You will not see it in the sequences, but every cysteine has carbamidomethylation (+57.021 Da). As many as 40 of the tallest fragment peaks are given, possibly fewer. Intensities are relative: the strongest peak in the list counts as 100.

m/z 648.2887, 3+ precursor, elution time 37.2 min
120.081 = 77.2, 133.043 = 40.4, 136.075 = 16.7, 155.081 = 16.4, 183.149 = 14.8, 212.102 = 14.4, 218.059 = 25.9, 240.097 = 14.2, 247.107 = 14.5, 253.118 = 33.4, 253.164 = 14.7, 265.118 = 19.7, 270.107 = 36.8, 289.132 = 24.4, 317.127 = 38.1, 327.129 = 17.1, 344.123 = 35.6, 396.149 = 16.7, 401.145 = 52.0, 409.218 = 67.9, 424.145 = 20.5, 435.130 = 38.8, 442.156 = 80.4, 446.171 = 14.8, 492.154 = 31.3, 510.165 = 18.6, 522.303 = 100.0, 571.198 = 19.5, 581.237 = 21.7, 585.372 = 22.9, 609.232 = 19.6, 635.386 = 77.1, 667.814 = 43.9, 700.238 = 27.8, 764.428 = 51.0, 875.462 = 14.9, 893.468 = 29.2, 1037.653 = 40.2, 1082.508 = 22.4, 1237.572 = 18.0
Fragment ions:
y2 +FS 253.118
y3 +R 409.218
y4 +L 522.303
y5 +L 635.386
y6 +E 764.428
y7 +E 893.468
y11 1237.572
y12^2 +P 667.814
b4 510.165
b5 +V 609.232
y7-18 875.462
b3-18 435.130
b4-18 492.154
a2 265.118
a5 581.237
int. PG 155.081
int. CG 218.059
int. PGD 270.107
int. CGV 317.127
int. PGDG 327.129
int. PGDGD 442.156
int. PGDGDE 571.198
Imm-F 120.081
Imm-C(cam) 133.043
Imm-Y 136.075
Peptide call: EYCGVPGDGDEELLRFS, probability 0.99
Monoisotopic mass: 1941.8415 Da; Mass error: +1.4 ppm; Matched intensity: 73%; Cleavages seen: 9 of 16; Measured neutral mass: 1941.844 Da; Residues the ladder does not order: E1-G4, G7-D10, F16-S17

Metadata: The sample was sourced from Homo sapiens. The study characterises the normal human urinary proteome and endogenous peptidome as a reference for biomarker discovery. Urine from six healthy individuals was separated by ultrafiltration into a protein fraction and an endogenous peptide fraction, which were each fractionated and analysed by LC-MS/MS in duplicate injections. Experimental condition: material: urine; clinical group: healthy; extract: protein fraction (ultrafiltration retentate, digested); fraction: fraction 3-5; method: LC-MS/MS, Q Exactive. Fragmentation: HCD.